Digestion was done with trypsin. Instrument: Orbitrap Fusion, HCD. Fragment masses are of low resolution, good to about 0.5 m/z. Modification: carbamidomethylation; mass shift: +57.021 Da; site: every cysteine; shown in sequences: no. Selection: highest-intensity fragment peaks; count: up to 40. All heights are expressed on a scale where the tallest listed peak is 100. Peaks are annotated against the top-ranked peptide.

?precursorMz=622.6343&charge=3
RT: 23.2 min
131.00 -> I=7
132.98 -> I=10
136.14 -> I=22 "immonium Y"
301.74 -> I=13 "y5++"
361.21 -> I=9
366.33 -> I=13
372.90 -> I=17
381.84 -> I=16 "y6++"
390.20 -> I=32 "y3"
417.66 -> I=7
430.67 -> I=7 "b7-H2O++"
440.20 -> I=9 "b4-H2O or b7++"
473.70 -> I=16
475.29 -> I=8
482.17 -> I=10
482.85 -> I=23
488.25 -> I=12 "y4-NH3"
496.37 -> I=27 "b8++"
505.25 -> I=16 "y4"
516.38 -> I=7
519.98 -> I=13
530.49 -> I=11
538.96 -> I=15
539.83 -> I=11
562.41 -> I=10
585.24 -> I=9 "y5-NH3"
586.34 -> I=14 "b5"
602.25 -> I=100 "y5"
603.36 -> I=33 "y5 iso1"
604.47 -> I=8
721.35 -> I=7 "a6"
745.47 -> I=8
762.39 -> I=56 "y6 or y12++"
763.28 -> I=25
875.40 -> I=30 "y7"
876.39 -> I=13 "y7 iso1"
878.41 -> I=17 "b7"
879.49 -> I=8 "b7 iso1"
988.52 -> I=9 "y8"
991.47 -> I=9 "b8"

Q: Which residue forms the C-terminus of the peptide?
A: R = arginine.

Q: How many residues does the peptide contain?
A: Residues: 15.

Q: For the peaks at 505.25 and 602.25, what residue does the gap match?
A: They sit 97.00 apart, and that matches proline (P) (residue mass 97.05).

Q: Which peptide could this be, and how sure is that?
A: ADRDKYELLCPDNTR
Probability correct: 99%

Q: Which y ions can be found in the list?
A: y3, y4, y5, y6, y7 and y8.

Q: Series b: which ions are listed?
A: b5, b7 and b8.

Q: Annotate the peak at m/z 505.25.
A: Ion y4 is the peak at m/z 505.25: the last 4 residues (DNTR), charge 1+.